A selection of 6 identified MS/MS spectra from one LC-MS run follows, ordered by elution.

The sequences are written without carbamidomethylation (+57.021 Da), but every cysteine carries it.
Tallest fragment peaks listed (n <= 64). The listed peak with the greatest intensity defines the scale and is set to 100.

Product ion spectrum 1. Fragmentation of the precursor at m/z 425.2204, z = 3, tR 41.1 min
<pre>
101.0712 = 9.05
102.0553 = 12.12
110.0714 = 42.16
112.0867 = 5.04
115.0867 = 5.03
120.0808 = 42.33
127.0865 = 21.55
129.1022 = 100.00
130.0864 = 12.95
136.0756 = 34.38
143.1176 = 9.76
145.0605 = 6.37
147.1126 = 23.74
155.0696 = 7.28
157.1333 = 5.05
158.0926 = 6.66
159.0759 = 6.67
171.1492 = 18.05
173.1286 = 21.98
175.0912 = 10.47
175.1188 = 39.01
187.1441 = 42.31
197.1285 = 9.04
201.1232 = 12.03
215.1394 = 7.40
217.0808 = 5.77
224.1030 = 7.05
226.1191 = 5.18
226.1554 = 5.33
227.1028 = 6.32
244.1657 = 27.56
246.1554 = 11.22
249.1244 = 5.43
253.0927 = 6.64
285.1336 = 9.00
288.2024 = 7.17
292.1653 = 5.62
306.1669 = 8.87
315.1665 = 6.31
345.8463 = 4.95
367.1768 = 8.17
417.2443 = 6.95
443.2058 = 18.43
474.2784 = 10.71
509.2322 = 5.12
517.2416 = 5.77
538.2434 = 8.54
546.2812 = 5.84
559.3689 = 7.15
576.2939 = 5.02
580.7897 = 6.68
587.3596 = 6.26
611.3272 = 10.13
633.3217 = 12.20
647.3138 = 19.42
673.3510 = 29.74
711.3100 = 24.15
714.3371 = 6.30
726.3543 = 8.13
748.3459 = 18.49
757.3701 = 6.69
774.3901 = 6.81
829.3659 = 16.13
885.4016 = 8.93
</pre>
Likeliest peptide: IKFHDSEIER (very likely)
PTMs: none
Stretches of unproven order: K2-F3, I8-E9
Explained peaks: 102.0553 is imm E; 110.0714 is imm H; 112.0867 is imm R-NH3; 120.0808 is imm F; 158.0926 is y1-NH3+; 175.1188 is y1+; 417.2443 is y3+; 443.2058 is y7++; 546.2812 is y4+; 580.7897 is y9++; 633.3217 is y5+; 748.3459 is y6+; 885.4016 is y7+

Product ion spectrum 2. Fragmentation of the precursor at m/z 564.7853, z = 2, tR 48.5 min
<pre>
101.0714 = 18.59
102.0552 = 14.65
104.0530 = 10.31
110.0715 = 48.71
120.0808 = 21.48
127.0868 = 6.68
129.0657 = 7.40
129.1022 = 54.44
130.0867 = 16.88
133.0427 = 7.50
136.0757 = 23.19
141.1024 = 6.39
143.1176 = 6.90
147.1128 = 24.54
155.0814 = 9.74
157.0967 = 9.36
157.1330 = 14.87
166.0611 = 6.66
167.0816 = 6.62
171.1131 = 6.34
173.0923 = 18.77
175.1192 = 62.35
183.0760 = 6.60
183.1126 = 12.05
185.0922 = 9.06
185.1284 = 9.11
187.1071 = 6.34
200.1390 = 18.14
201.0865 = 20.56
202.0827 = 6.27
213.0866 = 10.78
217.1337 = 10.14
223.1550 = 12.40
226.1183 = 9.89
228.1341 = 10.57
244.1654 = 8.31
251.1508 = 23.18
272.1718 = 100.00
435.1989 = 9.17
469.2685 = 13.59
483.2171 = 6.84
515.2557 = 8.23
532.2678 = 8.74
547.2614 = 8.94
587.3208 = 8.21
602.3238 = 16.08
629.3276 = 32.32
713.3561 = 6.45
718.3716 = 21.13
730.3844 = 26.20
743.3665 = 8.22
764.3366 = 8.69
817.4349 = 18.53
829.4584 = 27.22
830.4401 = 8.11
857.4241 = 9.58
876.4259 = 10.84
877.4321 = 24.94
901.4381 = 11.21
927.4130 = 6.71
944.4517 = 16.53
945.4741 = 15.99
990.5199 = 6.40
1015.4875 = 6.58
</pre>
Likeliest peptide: LASNNPIEDR (near certain)
PTMs: none
Stretches of unproven order: I7-D9
Explained peaks: 102.0552 is imm E; 157.1330 is a2+; 175.1192 is y1+; 185.1284 is b2+; 244.1654 is a3+; 483.2171 is b5-NH3+; 515.2557 is y4-NH3+; 532.2678 is y4+; 629.3276 is y5+; 743.3665 is y6+; 857.4241 is y7+; 927.4130 is y8-NH3+; 944.4517 is y8+; 1015.4875 is y9+

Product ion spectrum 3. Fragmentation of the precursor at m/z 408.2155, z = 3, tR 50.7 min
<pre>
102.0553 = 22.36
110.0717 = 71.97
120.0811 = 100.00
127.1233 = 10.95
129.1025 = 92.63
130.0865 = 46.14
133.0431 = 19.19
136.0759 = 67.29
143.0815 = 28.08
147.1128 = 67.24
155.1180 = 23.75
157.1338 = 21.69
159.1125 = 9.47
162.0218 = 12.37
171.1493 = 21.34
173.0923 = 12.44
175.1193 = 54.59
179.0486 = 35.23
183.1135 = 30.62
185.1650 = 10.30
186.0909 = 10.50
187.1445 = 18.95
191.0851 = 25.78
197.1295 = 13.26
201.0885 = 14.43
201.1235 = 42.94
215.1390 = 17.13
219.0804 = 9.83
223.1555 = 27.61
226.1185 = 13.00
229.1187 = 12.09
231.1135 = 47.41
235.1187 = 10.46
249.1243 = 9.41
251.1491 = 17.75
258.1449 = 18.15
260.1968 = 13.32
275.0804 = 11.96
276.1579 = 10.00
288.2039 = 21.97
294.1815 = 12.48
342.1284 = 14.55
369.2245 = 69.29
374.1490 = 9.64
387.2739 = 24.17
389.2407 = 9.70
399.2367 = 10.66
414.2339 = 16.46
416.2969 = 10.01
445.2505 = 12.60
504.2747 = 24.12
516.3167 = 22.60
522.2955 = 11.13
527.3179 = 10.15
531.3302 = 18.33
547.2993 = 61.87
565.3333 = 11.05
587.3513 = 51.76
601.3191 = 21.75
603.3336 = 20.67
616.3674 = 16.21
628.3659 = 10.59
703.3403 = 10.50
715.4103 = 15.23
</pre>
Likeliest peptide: EFTNKVDLEK (very likely)
PTMs: none
Stretches of unproven order: F2-K5
Explained peaks: 102.0553 is a1+; 120.0811 is imm F; 129.1025 is y1-H2O+; 130.0865 is y1-NH3+; 147.1128 is y1+; 249.1243 is a2+; 258.1449 is y2-H2O+; 276.1579 is y2+; 389.2407 is y3+; 414.2339 is y7-H2O++; 504.2747 is y4+; 547.2993 is y9++; 603.3336 is y5+

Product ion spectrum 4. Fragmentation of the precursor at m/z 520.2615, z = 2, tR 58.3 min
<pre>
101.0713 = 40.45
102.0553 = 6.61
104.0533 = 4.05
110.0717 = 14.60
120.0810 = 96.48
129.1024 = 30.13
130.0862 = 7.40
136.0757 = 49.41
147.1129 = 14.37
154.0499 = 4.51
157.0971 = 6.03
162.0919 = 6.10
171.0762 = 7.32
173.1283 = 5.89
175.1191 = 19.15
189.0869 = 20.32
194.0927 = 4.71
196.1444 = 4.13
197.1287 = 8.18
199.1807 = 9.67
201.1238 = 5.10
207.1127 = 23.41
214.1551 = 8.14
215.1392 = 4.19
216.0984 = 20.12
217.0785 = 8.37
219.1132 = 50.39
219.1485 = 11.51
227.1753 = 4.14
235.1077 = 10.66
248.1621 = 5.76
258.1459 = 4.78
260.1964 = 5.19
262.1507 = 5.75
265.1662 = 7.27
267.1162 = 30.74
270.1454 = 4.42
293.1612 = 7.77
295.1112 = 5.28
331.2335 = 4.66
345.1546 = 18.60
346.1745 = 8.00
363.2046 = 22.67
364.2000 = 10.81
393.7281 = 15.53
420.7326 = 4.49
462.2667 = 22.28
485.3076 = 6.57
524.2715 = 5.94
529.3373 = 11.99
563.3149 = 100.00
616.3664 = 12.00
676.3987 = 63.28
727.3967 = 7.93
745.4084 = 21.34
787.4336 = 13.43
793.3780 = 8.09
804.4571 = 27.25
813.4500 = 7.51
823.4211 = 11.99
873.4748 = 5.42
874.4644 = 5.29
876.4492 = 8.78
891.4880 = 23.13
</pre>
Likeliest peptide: YMESPTALK (near certain)
PTMs: none
Stretches of unproven order: P5-T6
Explained peaks: 102.0553 is imm E; 104.0533 is imm M; 129.1024 is y1-H2O+; 130.0862 is y1-NH3+; 136.0757 is imm Y; 147.1129 is y1+; 260.1964 is y2+; 267.1162 is a2+; 295.1112 is b2+; 331.2335 is y3+; 364.2000 is y7-H2O++; 529.3373 is y5+; 616.3664 is y6+; 727.3967 is y7-H2O+; 745.4084 is y7+; 876.4492 is y8+

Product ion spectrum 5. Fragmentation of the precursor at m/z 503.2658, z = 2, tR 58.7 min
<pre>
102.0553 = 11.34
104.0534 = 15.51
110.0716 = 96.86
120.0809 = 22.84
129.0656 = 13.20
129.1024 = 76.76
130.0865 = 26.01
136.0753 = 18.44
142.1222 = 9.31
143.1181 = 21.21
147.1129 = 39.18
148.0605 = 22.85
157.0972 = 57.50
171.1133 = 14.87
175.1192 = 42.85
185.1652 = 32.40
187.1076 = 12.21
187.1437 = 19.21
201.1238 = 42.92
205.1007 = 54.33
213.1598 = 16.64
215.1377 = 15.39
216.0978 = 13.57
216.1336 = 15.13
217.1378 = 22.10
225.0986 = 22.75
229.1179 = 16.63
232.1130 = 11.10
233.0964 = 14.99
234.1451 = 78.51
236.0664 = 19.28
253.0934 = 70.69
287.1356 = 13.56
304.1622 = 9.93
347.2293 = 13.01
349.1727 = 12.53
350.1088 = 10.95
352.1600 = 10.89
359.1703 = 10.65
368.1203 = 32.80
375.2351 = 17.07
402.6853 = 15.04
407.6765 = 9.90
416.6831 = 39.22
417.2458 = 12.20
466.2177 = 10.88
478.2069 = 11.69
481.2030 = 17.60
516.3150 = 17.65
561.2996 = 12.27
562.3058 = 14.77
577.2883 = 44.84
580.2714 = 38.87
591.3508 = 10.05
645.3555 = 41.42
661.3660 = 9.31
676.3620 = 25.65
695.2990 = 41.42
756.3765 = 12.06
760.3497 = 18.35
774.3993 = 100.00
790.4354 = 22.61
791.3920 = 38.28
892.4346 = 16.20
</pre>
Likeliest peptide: LTDVSDLSR (very likely)
PTMs: none
Stretches of unproven order: S5-D6, L7-S8
Explained peaks: 175.1192 is y1+; 187.1437 is a2+; 215.1377 is b2+; 375.2351 is y3+; 577.2883 is y5+; 676.3620 is y6+; 791.3920 is y7+; 892.4346 is y8+

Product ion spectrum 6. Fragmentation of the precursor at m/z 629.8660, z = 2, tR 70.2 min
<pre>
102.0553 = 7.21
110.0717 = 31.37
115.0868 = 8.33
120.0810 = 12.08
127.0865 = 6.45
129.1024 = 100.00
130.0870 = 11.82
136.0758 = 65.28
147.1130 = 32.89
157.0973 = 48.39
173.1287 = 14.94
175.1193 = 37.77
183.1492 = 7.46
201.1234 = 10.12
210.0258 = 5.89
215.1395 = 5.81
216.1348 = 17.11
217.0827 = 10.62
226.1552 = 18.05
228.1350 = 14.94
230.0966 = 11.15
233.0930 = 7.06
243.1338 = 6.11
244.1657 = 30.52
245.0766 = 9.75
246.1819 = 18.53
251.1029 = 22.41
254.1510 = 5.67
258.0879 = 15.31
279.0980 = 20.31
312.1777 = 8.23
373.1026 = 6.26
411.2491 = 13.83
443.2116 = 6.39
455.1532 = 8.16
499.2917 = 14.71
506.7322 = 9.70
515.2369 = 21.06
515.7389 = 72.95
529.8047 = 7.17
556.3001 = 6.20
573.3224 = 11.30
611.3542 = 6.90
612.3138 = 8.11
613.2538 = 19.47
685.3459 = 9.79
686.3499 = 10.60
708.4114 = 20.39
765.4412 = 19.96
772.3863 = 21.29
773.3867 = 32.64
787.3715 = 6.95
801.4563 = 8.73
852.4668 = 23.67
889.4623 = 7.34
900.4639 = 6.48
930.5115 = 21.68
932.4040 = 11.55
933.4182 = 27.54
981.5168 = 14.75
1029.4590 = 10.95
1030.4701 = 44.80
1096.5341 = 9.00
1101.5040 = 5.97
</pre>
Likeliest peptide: ISKEDVDLIVK (very likely)
PTMs: none
Stretches of unproven order: D5-D7
Explained peaks: 102.0553 is imm E; 129.1024 is y1-H2O+; 130.0870 is y1-NH3+; 147.1130 is y1+; 173.1287 is a2+; 201.1234 is b2+; 246.1819 is y2+; 529.8047 is y9++; 573.3224 is y10++; 787.3715 is b7+; 801.4563 is y7+; 900.4639 is b8+; 930.5115 is y8+

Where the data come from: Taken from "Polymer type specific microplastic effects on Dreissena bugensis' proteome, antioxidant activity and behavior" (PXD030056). The sample is from Dreissena rostriformis bugensis. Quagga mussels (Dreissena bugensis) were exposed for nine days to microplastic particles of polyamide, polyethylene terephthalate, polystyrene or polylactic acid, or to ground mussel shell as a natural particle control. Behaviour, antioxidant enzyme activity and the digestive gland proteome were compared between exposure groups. Digestive gland lysed in urea/thiourea/CHAPS buffer, sonicated, reduced, alkylated and trypsin-digested in solution; nano-LC on PepMap C18 (50 cm) with 170 min gradient; Q Exactive HF-X data-dependent acquisition, top 15. The sample: material: digestive gland. Proteolytic enzyme: trypsin. Measurements were performed with Q Exactive HF-X as the instrument.